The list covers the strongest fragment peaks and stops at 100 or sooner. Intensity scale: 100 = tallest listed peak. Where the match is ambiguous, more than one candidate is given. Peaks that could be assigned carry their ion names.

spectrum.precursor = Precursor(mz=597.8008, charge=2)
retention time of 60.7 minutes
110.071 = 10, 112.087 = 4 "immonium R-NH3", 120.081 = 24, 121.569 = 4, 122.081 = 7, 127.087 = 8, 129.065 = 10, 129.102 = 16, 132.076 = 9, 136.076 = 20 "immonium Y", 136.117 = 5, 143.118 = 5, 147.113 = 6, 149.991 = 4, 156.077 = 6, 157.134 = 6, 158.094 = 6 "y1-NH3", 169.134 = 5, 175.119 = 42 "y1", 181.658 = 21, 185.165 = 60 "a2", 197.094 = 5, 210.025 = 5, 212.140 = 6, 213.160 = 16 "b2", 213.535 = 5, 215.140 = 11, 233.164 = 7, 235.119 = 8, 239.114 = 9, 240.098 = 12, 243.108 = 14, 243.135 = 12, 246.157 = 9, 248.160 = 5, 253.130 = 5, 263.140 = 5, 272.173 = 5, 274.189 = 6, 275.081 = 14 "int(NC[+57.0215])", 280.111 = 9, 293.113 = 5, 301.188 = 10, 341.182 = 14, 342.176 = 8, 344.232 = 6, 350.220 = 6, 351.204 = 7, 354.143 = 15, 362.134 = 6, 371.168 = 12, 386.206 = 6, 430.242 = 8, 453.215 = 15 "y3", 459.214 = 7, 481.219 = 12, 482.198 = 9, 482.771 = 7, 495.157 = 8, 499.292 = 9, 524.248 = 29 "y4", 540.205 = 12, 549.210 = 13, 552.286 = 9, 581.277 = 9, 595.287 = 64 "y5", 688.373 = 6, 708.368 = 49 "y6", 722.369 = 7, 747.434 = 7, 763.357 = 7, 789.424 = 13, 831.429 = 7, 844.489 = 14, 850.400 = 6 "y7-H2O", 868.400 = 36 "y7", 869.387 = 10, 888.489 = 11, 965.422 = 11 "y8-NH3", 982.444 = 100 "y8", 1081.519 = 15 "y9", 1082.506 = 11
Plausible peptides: {"IVNC[+57.0215]LAAYDR": "secure"}
Mods: carbamidomethylation on C4; Theoretical neutral mass: 1193.5863 Da; Explained intensity: 46%; Bonds covered: 8 of 9; Source protein: Type III pantothenate kinase (coaX, P9WPA1); Location: 113-122

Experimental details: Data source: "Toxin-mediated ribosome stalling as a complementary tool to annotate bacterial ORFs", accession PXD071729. Organism(s): Mycobacterium tuberculosis H37Rv. The peptides result from digestion with trypsin. Source instrument: Orbitrap Eclipse.